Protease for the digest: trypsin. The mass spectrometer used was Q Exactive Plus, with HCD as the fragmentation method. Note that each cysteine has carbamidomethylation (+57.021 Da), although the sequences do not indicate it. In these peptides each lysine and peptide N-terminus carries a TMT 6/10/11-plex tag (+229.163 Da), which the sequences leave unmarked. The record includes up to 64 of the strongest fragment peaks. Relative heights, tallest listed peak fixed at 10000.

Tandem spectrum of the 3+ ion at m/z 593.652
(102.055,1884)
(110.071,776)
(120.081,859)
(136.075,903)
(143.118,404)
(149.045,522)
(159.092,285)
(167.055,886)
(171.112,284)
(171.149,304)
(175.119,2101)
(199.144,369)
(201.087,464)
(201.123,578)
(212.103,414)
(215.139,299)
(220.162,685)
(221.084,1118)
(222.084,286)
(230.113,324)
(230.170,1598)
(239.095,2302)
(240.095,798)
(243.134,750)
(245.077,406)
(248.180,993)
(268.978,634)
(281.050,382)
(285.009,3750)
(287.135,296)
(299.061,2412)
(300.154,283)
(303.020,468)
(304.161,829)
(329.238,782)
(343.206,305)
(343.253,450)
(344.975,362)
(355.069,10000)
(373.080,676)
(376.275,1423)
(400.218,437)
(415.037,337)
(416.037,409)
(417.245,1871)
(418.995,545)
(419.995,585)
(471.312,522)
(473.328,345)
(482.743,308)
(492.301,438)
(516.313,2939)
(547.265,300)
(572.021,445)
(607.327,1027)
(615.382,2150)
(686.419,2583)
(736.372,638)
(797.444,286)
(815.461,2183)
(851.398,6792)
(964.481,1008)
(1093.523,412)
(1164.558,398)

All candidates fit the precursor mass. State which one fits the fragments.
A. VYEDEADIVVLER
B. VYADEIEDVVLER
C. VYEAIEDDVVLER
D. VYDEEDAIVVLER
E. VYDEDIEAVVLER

VYDEDIEAVVLER, labeled E.

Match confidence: firm
Explained peaks: 175.12 (y1), 304.16 (y2), 417.25 (y3), 516.31 (y4), 615.38 (y5), 686.42 (y6), 815.46 (y7), 329.24 (b1), 492.30 (b2), 607.33 (b3), 736.37 (b4), 851.40 (b5), 964.48 (b6), 1093.52 (b7), 1164.56 (b8), 287.14 (y2-NH3), 400.22 (y3-NH3), 797.44 (y7-H2O), 300.15 (int. EAV), 102.06 (imm. E), 136.08 (imm. Y), 230.17 (tag ion)